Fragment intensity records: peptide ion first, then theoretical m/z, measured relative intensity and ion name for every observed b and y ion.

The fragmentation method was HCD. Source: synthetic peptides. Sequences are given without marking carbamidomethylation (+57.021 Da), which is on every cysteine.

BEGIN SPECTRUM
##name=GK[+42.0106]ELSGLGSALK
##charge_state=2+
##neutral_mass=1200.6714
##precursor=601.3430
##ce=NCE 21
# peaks
147.113 | 0.090 y1
228.134 | 0.800 b2
260.197 | 0.060 y2
331.234 | 0.040 y3
357.177 | 0.580 b3
418.266 | 0.050 y4
470.261 | 0.320 b4
475.287 | 0.220 y5
557.293 | 0.160 b5
572.832 | 0.040 y11++
588.372 | 0.050 y6
614.314 | 0.030 b6
645.393 | 0.390 y7
727.398 | 0.080 b7
732.425 | 0.640 y8
784.420 | 0.040 b8
845.509 | 0.600 y9
871.452 | 0.030 b9
942.489 | 0.030 b10
974.552 | 1.000 y10
1055.573 | 0.090 b11
END SPECTRUM

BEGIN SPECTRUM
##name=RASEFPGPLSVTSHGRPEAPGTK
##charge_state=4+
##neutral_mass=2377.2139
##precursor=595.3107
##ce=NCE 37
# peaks
147.113 | 0.140 y1
248.160 | 0.040 y2
305.182 | 0.030 y3
315.178 | 0.030 b3
344.674 | 0.020 b6++
373.185 | 0.060 b7++
402.235 | 0.300 y4
421.711 | 0.020 b8++
444.220 | 0.580 b4
456.749 | 0.030 y9++
473.272 | 0.080 y5
525.278 | 0.090 y10++
545.293 | 0.070 y16+++
564.301 | 0.100 y17+++
568.794 | 0.100 y11++
591.289 | 0.840 b5
596.651 | 0.030 y18+++
619.318 | 0.260 y12++
665.344 | 0.020 b13++
668.852 | 0.170 y13++
688.341 | 0.020 b6
699.367 | 0.060 y7
712.368 | 0.610 y14++
745.363 | 1.000 b7
768.910 | 0.210 y15++
817.436 | 0.130 y16++
845.947 | 0.120 y17++
894.474 | 0.060 y18++
912.490 | 0.140 y9
1042.532 | 0.030 b10
1049.549 | 0.080 y10
1136.581 | 0.090 y11
1237.628 | 0.090 y12
END SPECTRUM

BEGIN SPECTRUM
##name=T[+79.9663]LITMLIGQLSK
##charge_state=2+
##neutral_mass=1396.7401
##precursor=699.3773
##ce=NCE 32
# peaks
147.113 | 0.220 y1
234.145 | 0.150 y2
295.105 | 0.090 b2
347.229 | 0.080 y3
408.189 | 0.090 b3
475.287 | 0.050 y4
532.309 | 0.390 y5
645.393 | 0.310 y6
758.477 | 0.300 y7
889.518 | 0.270 y8
990.565 | 1.000 y9
1103.649 | 0.220 y10
1216.733 | 0.060 y11
END SPECTRUM

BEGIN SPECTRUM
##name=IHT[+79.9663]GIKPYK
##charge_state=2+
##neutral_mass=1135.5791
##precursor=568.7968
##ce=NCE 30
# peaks
147.113 | 0.190 y1
251.150 | 1.000 b2
310.176 | 0.080 y2
407.229 | 0.590 y3
432.164 | 0.100 b3
489.186 | 0.070 b4
495.744 | 0.050 b8++
512.255 | 0.990 y8++
535.324 | 0.240 y4
602.270 | 0.220 b5
648.408 | 0.030 y5
705.429 | 0.380 y6
730.365 | 0.130 b6
886.443 | 0.300 y7
990.481 | 0.090 b8
1023.502 | 0.040 y8
END SPECTRUM

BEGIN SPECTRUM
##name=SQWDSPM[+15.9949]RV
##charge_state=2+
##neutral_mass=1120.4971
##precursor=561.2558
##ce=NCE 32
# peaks
216.098 | 1.000 b2
274.187 | 0.051 y2
402.177 | 0.051 b3
421.223 | 0.020 y3
453.711 | 0.020 y7++
517.204 | 0.020 b4
518.276 | 0.326 y4
605.308 | 0.623 y5
720.334 | 0.551 y6
906.414 | 0.857 y7
END SPECTRUM

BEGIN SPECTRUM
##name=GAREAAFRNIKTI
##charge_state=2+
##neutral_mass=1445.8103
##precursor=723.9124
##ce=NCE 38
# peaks
129.066 | 0.296 b2
132.102 | 0.074 y1
233.150 | 0.222 y2
285.167 | 0.444 b3
361.245 | 0.259 y3
414.210 | 0.185 b4
430.230 | 0.333 b8++
485.247 | 0.111 b5
487.252 | 0.333 b9++
556.284 | 0.259 b6
607.841 | 1.000 b11++
658.365 | 0.222 b12++
703.352 | 0.222 b7
891.541 | 0.111 y7
962.578 | 0.185 y8
1033.615 | 0.407 y9
1086.580 | 0.222 b10
1162.658 | 0.407 y10
END SPECTRUM

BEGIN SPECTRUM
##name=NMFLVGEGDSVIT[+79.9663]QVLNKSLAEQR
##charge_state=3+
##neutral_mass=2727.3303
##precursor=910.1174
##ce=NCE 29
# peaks
175.119 | 0.030 y1
246.091 | 0.390 b2
303.178 | 0.070 y2
393.159 | 1.000 b3
432.220 | 0.040 y3
503.257 | 0.070 y4
506.243 | 0.350 b4
605.312 | 0.130 b5
662.333 | 0.030 b6
703.373 | 0.100 y6
733.872 | 0.030 y12++
790.414 | 0.030 y13++
831.468 | 0.080 y7
883.464 | 0.150 y15++
940.977 | 0.070 y16++
945.511 | 0.090 y8
969.488 | 0.250 y17++
1034.010 | 0.080 y18++
1058.595 | 0.120 y9
1062.520 | 0.970 y19++
1112.054 | 0.610 y20++
1113.547 | 0.040 b20++
1157.664 | 0.080 y10
1168.597 | 0.310 y21++
1242.131 | 0.150 y22++
1285.722 | 0.050 y11
END SPECTRUM

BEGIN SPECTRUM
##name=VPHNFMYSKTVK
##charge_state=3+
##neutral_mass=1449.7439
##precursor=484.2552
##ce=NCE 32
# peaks
147.113 | 0.758 y1
197.128 | 0.242 b2
246.181 | 0.168 y2
281.682 | 0.095 y5++
334.187 | 0.084 b3
347.229 | 0.390 y3
363.213 | 0.158 y6++
428.733 | 0.042 y7++
448.230 | 0.116 b4
475.324 | 0.221 y4
502.268 | 0.032 y8++
559.289 | 0.210 y9++
562.356 | 0.884 y5
595.299 | 0.368 b5
603.292 | 0.095 b10++
627.819 | 0.831 y10++
652.826 | 0.042 b11++
676.345 | 0.410 y11++
725.419 | 1.000 y6
856.460 | 0.263 y7
889.403 | 0.042 b7
1003.528 | 0.221 y8
1117.571 | 0.326 y9
END SPECTRUM

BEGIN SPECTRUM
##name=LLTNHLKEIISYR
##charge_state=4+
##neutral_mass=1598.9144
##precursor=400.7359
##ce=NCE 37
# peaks
175.119 | 0.380 y1
227.175 | 0.060 b2
338.182 | 0.150 y2
410.756 | 0.010 b7++
425.214 | 1.000 y3
538.298 | 0.430 y4
579.325 | 0.080 b5
579.835 | 0.050 y9++
651.382 | 0.170 y5
687.380 | 0.010 y11++
692.409 | 0.020 b6
780.425 | 0.170 y6
820.504 | 0.010 b7
908.520 | 0.170 y7
949.547 | 0.040 b8
1021.604 | 0.100 y8
END SPECTRUM

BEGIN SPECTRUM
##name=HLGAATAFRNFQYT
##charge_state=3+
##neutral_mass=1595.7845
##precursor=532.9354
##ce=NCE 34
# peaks
120.066 | 0.480 y1
251.150 | 1.000 b2
283.129 | 0.300 y2
308.172 | 0.070 b3
379.209 | 0.140 b4
450.246 | 0.160 b5
463.254 | 0.040 b9++
520.275 | 0.150 b10++
551.294 | 0.060 b6
593.809 | 0.190 b11++
622.331 | 0.040 b7
657.839 | 0.300 b12++
739.370 | 0.020 b13++
828.400 | 0.010 y6
975.468 | 0.020 y7
1046.505 | 0.010 y8
1186.612 | 0.020 b11
1314.670 | 0.010 b12
END SPECTRUM

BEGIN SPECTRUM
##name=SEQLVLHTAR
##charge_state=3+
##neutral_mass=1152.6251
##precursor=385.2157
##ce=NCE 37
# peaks
175.119 | 0.560 y1
217.082 | 0.250 b2
242.635 | 0.690 y4++
246.156 | 0.230 y2
299.177 | 0.210 y5++
345.140 | 0.050 b3
347.204 | 0.840 y3
348.711 | 0.070 y6++
458.225 | 0.010 b4
469.283 | 0.020 y8++
484.263 | 1.000 y4
597.347 | 0.800 y5
696.415 | 0.440 y6
809.499 | 0.100 y7
END SPECTRUM

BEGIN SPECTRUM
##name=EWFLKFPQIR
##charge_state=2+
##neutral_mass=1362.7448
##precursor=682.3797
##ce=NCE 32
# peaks
175.119 | 0.590 y1
316.129 | 0.700 b2
394.742 | 0.160 y6++
463.198 | 0.510 b3
513.314 | 0.650 y4
524.819 | 0.230 y8++
660.383 | 1.000 y5
788.478 | 0.970 y6
901.562 | 0.540 y7
1048.630 | 0.280 y8
END SPECTRUM

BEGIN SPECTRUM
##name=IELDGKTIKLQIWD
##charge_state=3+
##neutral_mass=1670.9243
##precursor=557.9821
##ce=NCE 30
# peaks
134.045 | 0.260 y1
243.134 | 1.000 b2
320.124 | 0.370 y2
356.218 | 0.060 b3
433.208 | 0.040 y3
471.245 | 0.050 b4
499.798 | 0.030 b9++
556.340 | 0.080 b10++
561.267 | 0.020 y4
601.351 | 0.080 y10++
620.369 | 0.140 b11++
656.361 | 0.030 b6
658.864 | 0.060 y11++
674.351 | 0.010 y5
676.911 | 0.140 b12++
715.406 | 0.260 y12++
757.409 | 0.060 b7
769.951 | 0.020 b13++
779.927 | 0.210 y13++
802.446 | 0.060 y6
870.493 | 0.050 b8
915.530 | 0.030 y7
998.588 | 0.100 b9
1016.578 | 0.050 y8
1111.672 | 0.120 b10
1239.731 | 0.050 b11
END SPECTRUM

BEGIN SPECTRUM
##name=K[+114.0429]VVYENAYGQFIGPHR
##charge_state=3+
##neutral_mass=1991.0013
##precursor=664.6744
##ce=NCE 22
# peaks
175.119 | 0.100 y1
205.119 | 0.040 y3++
290.172 | 0.060 y5++
342.214 | 0.230 b2
363.706 | 0.100 y6++
409.231 | 0.190 y3
424.219 | 0.080 b6++
441.282 | 0.220 b3
456.246 | 0.210 y8++
459.738 | 0.210 b7++
466.252 | 0.760 y4
537.778 | 0.220 y9++
541.269 | 0.110 b8++
569.780 | 0.050 b9++
573.296 | 0.060 y10++
579.336 | 0.440 y5
604.345 | 0.070 b4
630.318 | 0.120 y11++
633.809 | 0.190 b10++
694.839 | 0.090 y12++
707.344 | 0.220 b11++
726.405 | 0.380 y6
733.388 | 0.100 b5
763.886 | 0.100 b12++
776.371 | 0.500 y13++
792.396 | 0.060 b13++
825.905 | 1.000 y14++
847.431 | 0.170 b6
854.463 | 0.150 y7
875.439 | 0.150 y15++
909.452 | 0.110 b15++
911.485 | 0.640 y8
918.468 | 0.590 b7
1074.548 | 0.190 y9
1081.531 | 0.140 b8
1138.553 | 0.070 b9
1266.611 | 0.100 b10
1413.680 | 0.060 b11
END SPECTRUM